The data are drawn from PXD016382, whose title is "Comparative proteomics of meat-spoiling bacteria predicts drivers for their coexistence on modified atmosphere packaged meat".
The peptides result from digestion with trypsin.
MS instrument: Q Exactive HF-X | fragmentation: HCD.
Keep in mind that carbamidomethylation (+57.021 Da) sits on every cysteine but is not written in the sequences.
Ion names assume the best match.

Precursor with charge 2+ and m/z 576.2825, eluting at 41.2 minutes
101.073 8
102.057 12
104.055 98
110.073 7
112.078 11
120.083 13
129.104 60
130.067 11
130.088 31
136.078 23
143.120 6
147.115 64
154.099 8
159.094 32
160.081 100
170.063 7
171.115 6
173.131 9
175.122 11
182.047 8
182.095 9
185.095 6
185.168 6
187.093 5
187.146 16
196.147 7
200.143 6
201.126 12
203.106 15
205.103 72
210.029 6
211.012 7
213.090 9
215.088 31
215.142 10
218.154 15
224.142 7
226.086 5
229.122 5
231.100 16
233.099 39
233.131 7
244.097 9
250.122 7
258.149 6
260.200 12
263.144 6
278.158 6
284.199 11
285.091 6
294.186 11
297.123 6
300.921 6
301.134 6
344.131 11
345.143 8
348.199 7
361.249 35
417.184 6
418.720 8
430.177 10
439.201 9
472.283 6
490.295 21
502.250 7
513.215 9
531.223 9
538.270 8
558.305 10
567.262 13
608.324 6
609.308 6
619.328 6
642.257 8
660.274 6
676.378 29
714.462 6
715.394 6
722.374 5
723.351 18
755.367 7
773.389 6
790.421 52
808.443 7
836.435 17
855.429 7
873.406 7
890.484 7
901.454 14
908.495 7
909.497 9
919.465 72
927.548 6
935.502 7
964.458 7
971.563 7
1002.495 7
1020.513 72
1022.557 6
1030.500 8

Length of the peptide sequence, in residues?
Number of residues: 9.

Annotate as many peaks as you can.
y1 +K = 147.115, y2 +I = 260.200, y3 +T = 361.249, y4 +E = 490.295, y5 +W = 676.378, y6 +N = 790.421, y7 +E = 919.465, y8 +T = 1020.513, b2 +MT = 233.099, y1-18 = 129.104, y1-17 = 130.088, y4-18 = 472.283, y6-17 = 773.389, y7-18 = 901.454, y8-18 = 1002.495, y8-17^2 = 502.250, b2-18 = 215.088, b3-18 = 344.131, a2 = 205.103, internal TI-28 = 187.146, internal TE-28 = 203.106, internal TE-18 = 213.090, internal TI = 215.142, internal EN-18 = 226.086, internal TE = 231.100, internal EN = 244.097, internal NW = 301.134, internal TEN = 345.143, internal WET = 417.184, internal ENW = 430.177, internal TENW = 531.223, imm. E = 102.057, imm. M = 104.055, imm. W = 159.094

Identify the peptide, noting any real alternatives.
MTENWETIK
Certainty: 99%
Close rivals: none found

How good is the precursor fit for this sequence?
Error +15.3 ppm vs. calculated m/z 576.2737.